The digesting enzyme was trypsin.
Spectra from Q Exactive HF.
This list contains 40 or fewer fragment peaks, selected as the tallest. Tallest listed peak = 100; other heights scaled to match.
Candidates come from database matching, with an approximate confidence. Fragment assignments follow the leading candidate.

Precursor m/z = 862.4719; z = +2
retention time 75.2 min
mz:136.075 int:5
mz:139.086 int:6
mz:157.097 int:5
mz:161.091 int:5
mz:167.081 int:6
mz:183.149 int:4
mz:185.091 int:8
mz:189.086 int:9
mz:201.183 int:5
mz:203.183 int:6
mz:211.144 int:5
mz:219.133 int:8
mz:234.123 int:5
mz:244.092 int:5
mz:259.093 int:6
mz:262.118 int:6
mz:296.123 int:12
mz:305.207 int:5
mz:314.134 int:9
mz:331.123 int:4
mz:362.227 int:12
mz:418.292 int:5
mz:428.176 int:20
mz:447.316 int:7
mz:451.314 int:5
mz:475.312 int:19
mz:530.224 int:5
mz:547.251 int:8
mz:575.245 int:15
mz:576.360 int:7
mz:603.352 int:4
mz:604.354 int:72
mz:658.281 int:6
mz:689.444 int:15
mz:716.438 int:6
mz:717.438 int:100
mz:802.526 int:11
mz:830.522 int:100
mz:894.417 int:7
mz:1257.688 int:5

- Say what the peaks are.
  PS-CO internal: 157.097
TS-CO internal: 161.091
PS-H2O internal: 167.081
IP-CO internal: 183.149
PS internal: 185.091
TS internal: 189.086
IP internal: 211.144
y2+: 219.133
NF-CO internal: 234.123
EN internal: 244.092
NF internal: 262.118
PSE-H2O internal: 296.123
intact tag: 305.207
PSE internal: 314.134
SEN internal: 331.123
b1+: 362.227
PSEN internal: 428.176
a2+: 447.316
b2+: 475.312
PSENF internal: 575.245
a3+: 576.360
b3+: 604.354
a4+: 689.444
b4+: 717.438
a5+: 802.526
b5+: 830.522
y8+: 894.417
b9+: 1257.688

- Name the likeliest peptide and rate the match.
  [iTRAQ8plex]-GLELIPSENFTSL
Match probability: 0.99
Lower-ranked matches: nothing close

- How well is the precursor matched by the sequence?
  -3.1 ppm, based on a calculated m/z of 862.4746.

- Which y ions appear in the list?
  y2 and y8.

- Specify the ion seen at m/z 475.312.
  The ion observed at m/z 475.312 is b2+. It represents the first 2 residues (GL), charge 1+.

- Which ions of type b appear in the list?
  b1, b2, b3, b4, b5 and b9.